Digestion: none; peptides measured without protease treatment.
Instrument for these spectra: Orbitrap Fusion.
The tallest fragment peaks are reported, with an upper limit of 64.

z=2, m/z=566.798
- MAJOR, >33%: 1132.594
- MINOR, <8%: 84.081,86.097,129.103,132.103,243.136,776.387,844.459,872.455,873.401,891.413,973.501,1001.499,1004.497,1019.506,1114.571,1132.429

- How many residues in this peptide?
  A total of 9 residues.

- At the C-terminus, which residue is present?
  Leucine or isoleucine, L/I.

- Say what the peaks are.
  1132.59 prec, 1001.50 b8, 84.08 K-NH3 immonium, 1004.50 y8, 891.41 y7, 872.46 b7, 973.50 a8, 86.10 L/I immonium, 873.40 y7-H2O, 132.10 y1, 243.14 y2-H2O, 776.39 y6, 844.46 a7

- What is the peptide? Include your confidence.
  KLDRETEEL
Confidence: 99%

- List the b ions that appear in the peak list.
  b7 and b8.

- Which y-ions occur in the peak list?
  y1, y6, y7 and y8.

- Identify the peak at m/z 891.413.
  The peak at m/z 891.413 is assigned to y7, which represents the last 7 residues (DRETEEL), charge 1+.